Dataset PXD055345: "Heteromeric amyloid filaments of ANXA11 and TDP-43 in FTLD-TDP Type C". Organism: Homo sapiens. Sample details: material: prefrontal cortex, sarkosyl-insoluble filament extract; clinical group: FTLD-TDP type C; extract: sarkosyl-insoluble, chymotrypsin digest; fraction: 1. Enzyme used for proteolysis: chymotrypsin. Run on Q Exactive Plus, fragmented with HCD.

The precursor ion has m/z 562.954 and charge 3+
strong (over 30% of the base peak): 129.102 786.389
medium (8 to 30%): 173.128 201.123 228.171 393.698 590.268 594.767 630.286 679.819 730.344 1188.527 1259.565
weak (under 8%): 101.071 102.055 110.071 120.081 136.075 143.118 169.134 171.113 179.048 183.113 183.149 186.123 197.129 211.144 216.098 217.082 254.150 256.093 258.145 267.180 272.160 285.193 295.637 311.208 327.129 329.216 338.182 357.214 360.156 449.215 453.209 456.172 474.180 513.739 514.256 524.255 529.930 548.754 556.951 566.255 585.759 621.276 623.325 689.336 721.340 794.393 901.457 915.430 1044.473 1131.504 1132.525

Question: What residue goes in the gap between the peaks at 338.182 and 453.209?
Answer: Here the gap is 115.027, a match for aspartate (D) with its residue mass of 115.027.

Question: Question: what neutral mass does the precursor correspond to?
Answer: The calculation (m/z − 1.00728) × 3 returns 1685.840 Da.

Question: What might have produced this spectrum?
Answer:
1. VKTVAGSEEPVHDRY - high, 99%

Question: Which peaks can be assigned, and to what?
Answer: 338.182 y2 +RY, 453.209 y3 +D, 590.268 y4 +H, 295.637 y4^2+, 689.336 y5 +V, 786.389 y6 +P, 393.698 y6^2+, 915.430 y7 +E, 1044.473 y8 +E, 1131.504 y9 +S, 566.255 y9^2+, 1188.527 y10 +G, 594.767 y10^2+, 1259.565 y11 +A, 630.286 y11^2+, 679.819 y12^2+ +V, 730.344 y13^2+ +T, 794.393 y14^2+ +K, 529.930 y14^3+, 228.171 b2 +VK, 329.216 b3 +T, 901.457 b9, 449.215 y7-H2O^2+, 513.739 y8-H2O^2+, 585.759 y10-H2O^2+, 621.276 y11-H2O^2+, 721.340 y13-H2O^2+, 211.144 b2-NH3, 311.208 b3-H2O, 556.951 prec-H2O^3+, 143.118 VA-CO internal, 169.134 PV-CO internal, 171.113 VA internal, 173.128 TV-CO internal, 183.113 TV-H2O internal, 197.129 PV internal, 201.123 TV internal, 216.098 AGS internal, 217.082 SE internal, 254.150 TVA-H2O internal, 272.160 TVA internal, 102.055 imm. E, 110.071 imm. H, 136.075 imm. Y